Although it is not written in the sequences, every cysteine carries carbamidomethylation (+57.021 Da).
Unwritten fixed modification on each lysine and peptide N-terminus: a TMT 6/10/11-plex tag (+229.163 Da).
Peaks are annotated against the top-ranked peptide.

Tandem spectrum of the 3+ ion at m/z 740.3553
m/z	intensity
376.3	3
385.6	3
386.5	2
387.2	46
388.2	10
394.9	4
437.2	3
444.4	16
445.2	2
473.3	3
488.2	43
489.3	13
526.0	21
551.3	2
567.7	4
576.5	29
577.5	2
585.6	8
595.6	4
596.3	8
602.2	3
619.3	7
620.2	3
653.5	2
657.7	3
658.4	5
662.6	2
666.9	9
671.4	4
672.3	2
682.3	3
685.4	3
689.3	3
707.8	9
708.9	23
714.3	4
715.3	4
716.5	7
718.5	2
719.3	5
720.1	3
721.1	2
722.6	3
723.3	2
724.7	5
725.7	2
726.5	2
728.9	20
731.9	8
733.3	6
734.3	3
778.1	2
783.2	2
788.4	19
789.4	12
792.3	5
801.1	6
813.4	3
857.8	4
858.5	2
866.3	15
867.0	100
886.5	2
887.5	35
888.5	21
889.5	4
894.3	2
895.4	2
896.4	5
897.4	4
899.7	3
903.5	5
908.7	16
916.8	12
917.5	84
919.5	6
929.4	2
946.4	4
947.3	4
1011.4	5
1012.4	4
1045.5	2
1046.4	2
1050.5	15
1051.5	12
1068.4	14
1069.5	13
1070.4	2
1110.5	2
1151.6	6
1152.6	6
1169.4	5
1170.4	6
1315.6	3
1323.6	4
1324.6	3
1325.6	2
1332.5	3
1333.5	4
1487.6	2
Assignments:
387.2	y3
488.2	y4
619.3	y5
733.3	y6
896.4	y7
1011.4	y8
1068.4	y9
1169.4	y10
585.6	y10++
1332.5	y11
666.9	y11++
917.5	y16++
473.3	b3
689.3	b5
788.4	b6
887.5	b7
444.4	b7++
1050.5	b8
1151.6	b9
1323.6	b11
866.3	b14++
916.8	b15++
671.4	b5-H2O
576.5	b9++ or y10-H2O++
388.2	y3 M+1
489.3	y4 M+1
620.2	y5 M+1
672.3	b5-H2O M+1
734.3	y6 M+1
789.4	b6 M+1
888.5	b7 M+1
1051.5	b8 M+1
1324.6	b11 M+1
Rank 1: VGSESVVYTGDYNMTPDR
Assignment confidence: confident
Modified residues: only the fixed ones
Elemental formula: C92[13C]4H148N23[15N]O34S
Monoisotopic mass: 2218.0415 Da
Error: +1.2 ppm
Share of listed intensity explained: 54%
Cleavages seen: 13 of 17
Protein match: Integrator complex subunit 11 (INTS11, Q5TA45)
Position in protein: 168-185
Taxon: Homo sapiens

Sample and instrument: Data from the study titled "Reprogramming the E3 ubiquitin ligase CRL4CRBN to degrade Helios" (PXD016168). Organism(s): Homo sapiens. Enzyme: trypsin. Spectra from Orbitrap Fusion Lumos, fragmentation method CID. Expect fragment mass errors of up to 0.5 m/z.